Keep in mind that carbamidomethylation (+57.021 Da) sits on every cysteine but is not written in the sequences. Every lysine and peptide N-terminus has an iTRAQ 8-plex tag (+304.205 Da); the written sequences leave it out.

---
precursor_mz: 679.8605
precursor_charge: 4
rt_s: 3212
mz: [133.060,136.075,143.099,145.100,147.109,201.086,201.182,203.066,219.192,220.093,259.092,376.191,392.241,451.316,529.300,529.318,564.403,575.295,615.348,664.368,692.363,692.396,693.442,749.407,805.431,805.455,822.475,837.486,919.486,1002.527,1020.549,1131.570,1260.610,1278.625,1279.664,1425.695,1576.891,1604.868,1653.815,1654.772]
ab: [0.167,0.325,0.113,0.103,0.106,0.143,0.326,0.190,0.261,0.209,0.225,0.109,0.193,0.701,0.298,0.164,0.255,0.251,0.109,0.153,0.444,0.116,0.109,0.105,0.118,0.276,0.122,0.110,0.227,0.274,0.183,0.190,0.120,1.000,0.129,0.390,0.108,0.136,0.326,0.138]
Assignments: 451.316 = y1; 564.403 = y2; 693.442 = y3; 822.475 = y4; 392.241 = b1; 529.300 = b2; 692.363 = b3; 805.455 = b4; 919.486 = b5; 1020.549 = b6; 575.295 = b7++; 1278.625 = b8; 1425.695 = b9; 1653.815 = b11; 1002.527 = b6-H2O; 1131.570 = b7-H2O; 1260.610 = b8-H2O; 664.368 = a3; 201.086 = internal AE; 259.092 = internal EE; 136.075 = imm Y
Candidate sequences: {"SHYLNTEEFIDAVAEELK": "confident"}
Modifications: only the fixed ones
Calculated monoisotopic mass: 2715.4217 Da
Bonds covered: 14 of 17
Residues whose order the peaks leave open: I10-D11, A12-A14

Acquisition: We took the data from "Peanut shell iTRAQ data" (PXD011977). This sample is of Arachis hypogaea origin. The sample: run type: fraction series; material: shell; extract: high-pH reversed-phase peptide fraction; itraq channels: mixed treatment conditions. Protease for the digest: trypsin. For these measurements the instrument was TripleTOF 5600.